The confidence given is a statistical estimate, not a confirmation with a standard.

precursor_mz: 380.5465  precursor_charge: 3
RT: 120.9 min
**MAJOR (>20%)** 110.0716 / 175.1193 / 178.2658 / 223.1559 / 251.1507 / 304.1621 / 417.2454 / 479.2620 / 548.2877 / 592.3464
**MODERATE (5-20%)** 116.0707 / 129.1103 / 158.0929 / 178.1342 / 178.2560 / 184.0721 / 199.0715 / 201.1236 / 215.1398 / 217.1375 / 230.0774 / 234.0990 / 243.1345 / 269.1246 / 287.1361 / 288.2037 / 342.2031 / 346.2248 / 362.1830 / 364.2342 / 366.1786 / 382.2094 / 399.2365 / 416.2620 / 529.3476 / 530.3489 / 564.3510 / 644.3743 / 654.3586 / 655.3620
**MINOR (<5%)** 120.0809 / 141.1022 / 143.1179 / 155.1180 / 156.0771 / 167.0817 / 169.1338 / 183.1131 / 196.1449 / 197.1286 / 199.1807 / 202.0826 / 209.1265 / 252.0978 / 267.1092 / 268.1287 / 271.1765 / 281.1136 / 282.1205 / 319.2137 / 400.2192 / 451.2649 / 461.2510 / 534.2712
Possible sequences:
  HLIDLMLER - secure, 99%
PTMs: none; Molecular formula: C50H86N14O14S; Error: +0.7 ppm; Explained intensity: 66%; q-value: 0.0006; Protein: Methyltransferase protein (RHE_CH02679, Q2K6T6)
Peaks accounted for: 110.07 [imm H], 158.09 [y1-NH3], 175.12 [y1], 209.13 [y3(2+)], 215.14 [int LE-CO], 223.16 [a2], 243.13 [int LE], 251.15 [b2], 287.14 [y2-NH3], 304.16 [y2], 342.20 [int LID], 346.22 [b3-H2O], 364.23 [b3], 399.24 [y3-H2O], 400.22 [y3-NH3], 417.25 [y3], 451.26 [a4], 461.25 [b4-H2O], 479.26 [b4], 548.29 [y4], 564.35 [a5], 592.35 [b5]

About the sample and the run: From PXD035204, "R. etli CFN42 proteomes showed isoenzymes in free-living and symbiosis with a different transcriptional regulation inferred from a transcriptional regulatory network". The sample was obtained from Rhizobium etli CFN 42. Enzymatic digestion was performed using trypsin. Instrument: LTQ (fragmentation by HCD).